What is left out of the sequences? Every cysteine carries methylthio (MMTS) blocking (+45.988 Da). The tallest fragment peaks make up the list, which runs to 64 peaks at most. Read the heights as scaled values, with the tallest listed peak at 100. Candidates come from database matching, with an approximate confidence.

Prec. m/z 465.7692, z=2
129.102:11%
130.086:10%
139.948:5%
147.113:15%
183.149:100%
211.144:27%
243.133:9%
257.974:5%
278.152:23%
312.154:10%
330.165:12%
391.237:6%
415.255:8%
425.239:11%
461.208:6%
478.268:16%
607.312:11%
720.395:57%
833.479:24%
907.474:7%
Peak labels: 129.102 -> y1-H2O, 130.086 -> y1-NH3, 147.113 -> y1, 183.149 -> a2, 211.144 -> b2, 243.133 -> LE internal, 278.152 -> y2, 312.154 -> LES-H2O internal, 330.165 -> LES internal, 391.237 -> y3, 461.208 -> ESLM internal, 478.268 -> y4, 607.312 -> y5, 720.395 -> y6, 833.479 -> y7
Sequence: PILESLMK
Probability: 0.99
Elemental formula: C42H75N9O12S; Share of listed intensity explained: 90%; Backbone bonds with an ion: 7 of 7; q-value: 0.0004; Protein: Remorin C-terminal domain-containing protein (AXG93_4332s1040, A0A176W2E2); Position in protein: 319-326; Species: Marchantia polymorpha; Termini: one end was not made by the enzyme; Order not shown by the fragments: none

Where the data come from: Sample source (organism): Marchantia polymorpha. Proteins were subjected to digestion with trypsin. Instrument: Orbitrap Exploris 480; fragmentation: HCD.